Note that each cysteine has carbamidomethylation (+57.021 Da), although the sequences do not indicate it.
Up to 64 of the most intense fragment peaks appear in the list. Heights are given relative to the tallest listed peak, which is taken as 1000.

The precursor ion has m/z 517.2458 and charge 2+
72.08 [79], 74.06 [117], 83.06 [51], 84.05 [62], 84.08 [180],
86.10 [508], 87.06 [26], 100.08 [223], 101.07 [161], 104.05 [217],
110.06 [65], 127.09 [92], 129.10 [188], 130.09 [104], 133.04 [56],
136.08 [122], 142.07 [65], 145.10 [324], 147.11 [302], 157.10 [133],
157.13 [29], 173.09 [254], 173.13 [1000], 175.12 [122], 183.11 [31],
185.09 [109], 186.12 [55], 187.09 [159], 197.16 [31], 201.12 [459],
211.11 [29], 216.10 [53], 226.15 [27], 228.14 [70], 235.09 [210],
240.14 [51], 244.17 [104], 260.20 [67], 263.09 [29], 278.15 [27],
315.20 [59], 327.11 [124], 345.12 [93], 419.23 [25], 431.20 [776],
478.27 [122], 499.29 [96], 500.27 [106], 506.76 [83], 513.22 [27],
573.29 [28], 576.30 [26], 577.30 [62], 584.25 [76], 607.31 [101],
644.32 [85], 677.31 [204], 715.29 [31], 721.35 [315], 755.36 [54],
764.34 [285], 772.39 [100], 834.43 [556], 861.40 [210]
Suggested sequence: ATPSCPAAMK - 99%
Modifications: only the fixed ones | Molecular formula: C42H72N12O14S2 | Matched intensity: 38% | Cleavages seen: 5 of 9 | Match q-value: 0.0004 | From protein: Transmembrane protein 214 (Tmem214, Q8BM55) | Taxon: Mus musculus
Annotated peaks:
  74.06 imm T
  84.08 imm K-NH3
  104.05 imm M
  129.10 y1-H2O
  130.09 y1-NH3
  133.04 imm C(cam)
  145.10 a2
  147.11 y1
  173.09 b2
  240.14 internal PAA
  278.15 y2
  327.11 internal PSC-H2O
  345.12 internal PSC
  431.20 y8++
  513.22 internal PSCPA
  584.25 internal PSCPAA
  677.31 y6
  764.34 y7
  861.40 y8
Looks chimeric with: TVINETTTR [z=2] - y1 175.12, b2 201.12, y4 478.27, y5 607.31, y6 721.35, y7 834.43

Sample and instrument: Source species: Mus musculus. Sample conditions: strain: A20; tumor type: B cell lymphoma; extract: membrane-enriched fraction. Protein cleavage by trypsin. MS instrument: Q Exactive | fragmentation: HCD.